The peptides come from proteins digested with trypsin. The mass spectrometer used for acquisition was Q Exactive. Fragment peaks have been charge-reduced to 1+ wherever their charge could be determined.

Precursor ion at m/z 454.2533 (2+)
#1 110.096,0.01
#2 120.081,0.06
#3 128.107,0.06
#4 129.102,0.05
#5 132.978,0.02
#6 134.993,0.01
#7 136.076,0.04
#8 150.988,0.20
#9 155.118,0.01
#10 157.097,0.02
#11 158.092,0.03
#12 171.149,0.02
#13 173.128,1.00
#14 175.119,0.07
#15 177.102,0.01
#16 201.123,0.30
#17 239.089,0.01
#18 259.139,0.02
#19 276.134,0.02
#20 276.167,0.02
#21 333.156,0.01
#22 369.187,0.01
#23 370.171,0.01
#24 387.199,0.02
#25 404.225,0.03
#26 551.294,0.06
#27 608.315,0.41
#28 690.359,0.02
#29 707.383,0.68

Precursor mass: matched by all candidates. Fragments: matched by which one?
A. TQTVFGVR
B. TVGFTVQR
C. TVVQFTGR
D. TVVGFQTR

D (TVVGFQTR). b and y ions matched to peaks: 1 for A, 3 for B, 4 for C and 7 for D.

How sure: near certain
Peak assignments: 120.081 [immonium F] | 129.102 [int(VG-CO)] | 157.097 [int(VG)] | 158.092 [y1-NH3] | 173.128 [a2] | 175.119 [y1] | 201.123 [b2] | 259.139 [y2-NH3] | 276.134 [int(FQ)] | 276.167 [y2] | 333.156 [int(GFQ)] | 387.199 [y3-NH3] | 404.225 [y3] | 551.294 [y4] | 608.315 [y5] | 690.359 [y6-NH3] | 707.383 [y6]